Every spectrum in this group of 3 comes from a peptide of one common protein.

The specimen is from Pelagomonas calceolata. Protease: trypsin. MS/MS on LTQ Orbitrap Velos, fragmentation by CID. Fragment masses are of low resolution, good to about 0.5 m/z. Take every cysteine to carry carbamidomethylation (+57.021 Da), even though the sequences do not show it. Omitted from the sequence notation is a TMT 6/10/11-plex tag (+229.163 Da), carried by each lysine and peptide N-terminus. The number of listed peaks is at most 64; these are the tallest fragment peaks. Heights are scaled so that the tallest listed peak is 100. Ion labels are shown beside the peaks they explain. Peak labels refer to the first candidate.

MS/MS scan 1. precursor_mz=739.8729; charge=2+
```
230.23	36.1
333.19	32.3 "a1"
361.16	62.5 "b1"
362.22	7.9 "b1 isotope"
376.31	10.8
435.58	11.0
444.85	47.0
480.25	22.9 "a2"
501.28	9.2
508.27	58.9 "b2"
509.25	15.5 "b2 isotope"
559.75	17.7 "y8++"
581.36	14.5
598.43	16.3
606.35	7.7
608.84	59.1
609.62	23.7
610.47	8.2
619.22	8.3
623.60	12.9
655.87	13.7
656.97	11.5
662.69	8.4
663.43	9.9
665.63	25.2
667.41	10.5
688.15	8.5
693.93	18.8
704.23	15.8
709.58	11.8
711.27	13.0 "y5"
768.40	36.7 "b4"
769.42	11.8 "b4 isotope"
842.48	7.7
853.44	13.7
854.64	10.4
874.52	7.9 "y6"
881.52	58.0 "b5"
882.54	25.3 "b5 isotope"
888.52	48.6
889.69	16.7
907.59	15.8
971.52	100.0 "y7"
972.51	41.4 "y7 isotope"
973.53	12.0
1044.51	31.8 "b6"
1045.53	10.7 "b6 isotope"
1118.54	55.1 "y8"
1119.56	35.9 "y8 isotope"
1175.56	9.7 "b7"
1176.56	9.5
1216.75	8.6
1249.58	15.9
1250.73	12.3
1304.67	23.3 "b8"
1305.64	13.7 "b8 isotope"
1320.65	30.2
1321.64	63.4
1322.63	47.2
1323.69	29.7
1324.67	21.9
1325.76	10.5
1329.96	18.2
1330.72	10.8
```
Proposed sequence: MFPYIYMER
Certainty: very high, 99%

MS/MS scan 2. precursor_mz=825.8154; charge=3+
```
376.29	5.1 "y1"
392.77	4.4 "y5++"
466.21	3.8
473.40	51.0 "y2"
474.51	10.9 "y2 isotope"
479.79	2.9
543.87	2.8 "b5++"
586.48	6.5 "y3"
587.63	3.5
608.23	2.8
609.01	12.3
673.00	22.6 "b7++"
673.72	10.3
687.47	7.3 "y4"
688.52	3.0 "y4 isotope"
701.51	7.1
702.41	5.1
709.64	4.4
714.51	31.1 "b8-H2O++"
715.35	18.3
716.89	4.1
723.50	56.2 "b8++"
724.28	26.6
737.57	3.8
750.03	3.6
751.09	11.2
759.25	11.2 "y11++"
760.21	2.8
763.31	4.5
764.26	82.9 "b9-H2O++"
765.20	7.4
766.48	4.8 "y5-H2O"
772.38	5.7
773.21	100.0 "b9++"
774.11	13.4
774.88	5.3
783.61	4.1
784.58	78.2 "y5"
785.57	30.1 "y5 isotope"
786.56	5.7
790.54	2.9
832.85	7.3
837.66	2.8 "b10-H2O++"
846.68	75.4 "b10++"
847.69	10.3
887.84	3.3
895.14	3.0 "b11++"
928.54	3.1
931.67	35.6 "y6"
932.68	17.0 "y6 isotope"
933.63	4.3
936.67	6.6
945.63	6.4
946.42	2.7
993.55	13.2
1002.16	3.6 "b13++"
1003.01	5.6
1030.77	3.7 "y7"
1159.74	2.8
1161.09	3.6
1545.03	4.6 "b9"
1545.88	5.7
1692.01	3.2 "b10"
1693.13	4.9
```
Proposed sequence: KLEEQEETVFPTLPK
Certainty: very high, 99%

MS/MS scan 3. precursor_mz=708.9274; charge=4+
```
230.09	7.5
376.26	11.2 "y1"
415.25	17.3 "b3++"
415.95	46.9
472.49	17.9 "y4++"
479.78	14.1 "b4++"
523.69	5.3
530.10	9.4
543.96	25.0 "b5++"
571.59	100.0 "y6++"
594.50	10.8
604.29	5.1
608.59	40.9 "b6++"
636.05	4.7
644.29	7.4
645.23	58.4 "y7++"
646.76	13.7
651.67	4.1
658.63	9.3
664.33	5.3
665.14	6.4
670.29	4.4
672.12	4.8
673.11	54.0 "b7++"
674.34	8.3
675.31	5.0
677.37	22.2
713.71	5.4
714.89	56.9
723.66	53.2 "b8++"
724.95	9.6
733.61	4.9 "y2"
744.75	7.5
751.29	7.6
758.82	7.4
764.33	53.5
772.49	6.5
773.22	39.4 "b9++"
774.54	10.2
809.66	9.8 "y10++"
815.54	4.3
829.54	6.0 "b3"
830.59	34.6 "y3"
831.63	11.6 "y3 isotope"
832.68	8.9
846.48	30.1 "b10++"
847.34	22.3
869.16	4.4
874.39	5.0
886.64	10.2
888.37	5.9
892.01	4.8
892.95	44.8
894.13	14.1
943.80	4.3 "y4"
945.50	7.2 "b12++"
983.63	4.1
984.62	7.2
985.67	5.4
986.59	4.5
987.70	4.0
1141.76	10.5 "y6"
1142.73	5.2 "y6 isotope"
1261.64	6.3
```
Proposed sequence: KLEEQEETVFPTLPKK
Certainty: very high, 99%

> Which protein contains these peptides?
30S ribosomal protein S2, chloroplastic (PCAL00307_LOCUS2043, A0A7S4E367).

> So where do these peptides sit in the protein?
MFPYIYMER (32-40), KLEEQEETVFPTLPK (121-135), KLEEQEETVFPTLPKK (121-136).

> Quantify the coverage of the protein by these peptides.
13% coverage, from 25 of 191 residues.